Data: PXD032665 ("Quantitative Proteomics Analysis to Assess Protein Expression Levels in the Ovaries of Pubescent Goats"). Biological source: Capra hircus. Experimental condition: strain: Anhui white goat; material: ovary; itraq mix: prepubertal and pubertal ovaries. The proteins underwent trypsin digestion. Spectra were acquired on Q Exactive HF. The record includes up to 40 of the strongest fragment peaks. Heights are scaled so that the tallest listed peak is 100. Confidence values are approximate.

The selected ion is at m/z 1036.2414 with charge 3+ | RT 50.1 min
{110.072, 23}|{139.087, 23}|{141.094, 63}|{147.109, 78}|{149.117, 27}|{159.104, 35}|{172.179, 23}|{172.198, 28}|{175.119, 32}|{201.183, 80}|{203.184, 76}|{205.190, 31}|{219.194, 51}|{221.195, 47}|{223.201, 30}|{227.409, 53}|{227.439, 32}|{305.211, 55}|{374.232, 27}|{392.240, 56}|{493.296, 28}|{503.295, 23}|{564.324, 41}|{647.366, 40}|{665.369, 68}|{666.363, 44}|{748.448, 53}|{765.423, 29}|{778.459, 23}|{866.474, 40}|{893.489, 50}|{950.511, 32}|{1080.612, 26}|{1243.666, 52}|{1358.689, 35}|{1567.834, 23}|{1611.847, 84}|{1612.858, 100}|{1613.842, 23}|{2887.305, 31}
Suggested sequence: [iTRAQ8plex]-STATIN[Deamidated]GLK[iTRAQ8plex]PGVDYTITVYAVTGR, near certain
Modifications: an iTRAQ 8-plex tag on the N-terminus, deamidation on N6 and an iTRAQ 8-plex tag on K9
Chemical formula: C125[13C]14H228N34[15N]2O43
Share of listed intensity explained: 53%
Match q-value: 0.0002
Taxon: Capra hircus
Precursor neutral mass: 3105.702 Da
Order taken from the database: L8-K9, P10-V12, T15-I16, A20-G23
Peak annotations: 175.119 (y1) | 305.211 (intact tag) | 392.240 (b1) | 493.296 (b2) | 503.295 (y5) | 564.324 (b3) | 647.366 (b4-H2O) | 665.369 (b4) | 666.363 (y6) | 748.448 (b9++) | 765.423 (y7) | 778.459 (b5) | 866.474 (y8) | 893.489 (b6) | 950.511 (b7) | 1080.612 (y10) | 1243.666 (y11) | 1358.689 (y12) | 1611.847 (y15) | 1612.858 (y15 isotope)